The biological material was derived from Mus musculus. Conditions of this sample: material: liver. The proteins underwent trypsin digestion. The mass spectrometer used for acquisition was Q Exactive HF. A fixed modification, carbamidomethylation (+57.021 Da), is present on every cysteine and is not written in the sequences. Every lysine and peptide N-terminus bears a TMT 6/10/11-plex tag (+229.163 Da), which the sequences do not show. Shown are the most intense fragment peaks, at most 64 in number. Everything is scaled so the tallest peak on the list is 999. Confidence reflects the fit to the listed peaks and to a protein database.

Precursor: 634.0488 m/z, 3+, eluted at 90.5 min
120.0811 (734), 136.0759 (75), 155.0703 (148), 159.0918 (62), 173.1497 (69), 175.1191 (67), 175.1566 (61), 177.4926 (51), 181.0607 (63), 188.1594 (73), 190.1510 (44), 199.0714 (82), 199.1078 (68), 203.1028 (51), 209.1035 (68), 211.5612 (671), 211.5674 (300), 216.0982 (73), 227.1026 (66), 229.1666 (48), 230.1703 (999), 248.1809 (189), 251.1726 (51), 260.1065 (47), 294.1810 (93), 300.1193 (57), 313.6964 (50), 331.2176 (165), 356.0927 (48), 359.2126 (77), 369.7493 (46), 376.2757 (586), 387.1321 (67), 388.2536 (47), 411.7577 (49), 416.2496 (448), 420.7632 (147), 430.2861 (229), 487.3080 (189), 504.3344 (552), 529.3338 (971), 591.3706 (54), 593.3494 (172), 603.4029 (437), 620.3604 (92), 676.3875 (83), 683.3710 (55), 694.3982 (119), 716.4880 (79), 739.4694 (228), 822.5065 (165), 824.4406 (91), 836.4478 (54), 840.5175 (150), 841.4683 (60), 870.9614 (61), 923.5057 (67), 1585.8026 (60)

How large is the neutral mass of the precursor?
1899.125 Da, which is the difference m/z − 1.00728 multiplied by 3.

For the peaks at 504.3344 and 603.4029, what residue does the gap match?
Measured gap 99.0685 versus residue mass 99.0684: a match to valine (V).

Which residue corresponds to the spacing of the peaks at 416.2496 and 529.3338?
The residue matching the gap of 113.0842 is leucine or isoleucine (L/I), residue mass 113.0841.

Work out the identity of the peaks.
  376.28 y1 +K
  504.33 y2 +Q
  603.40 y3 +V
  716.49 y4 +I
  416.25 b1 +W
  529.33 b2 +L
  739.47 b4 +PL
  840.52 b5 +T
  487.31 y2-NH3
  822.51 b5-H2O
  388.25 a1
  159.09 imm(W)
  230.17 cleaved tag

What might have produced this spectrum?
  WLPLTESQIVQK (high)

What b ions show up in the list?
b1, b2, b4 and b5.

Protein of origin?
Apoptotic chromatin condensation inducer in the nucleus (Acin1, Q9JIX8), residues 1225 to 1236.

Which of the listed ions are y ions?
y1, y2, y3 and y4.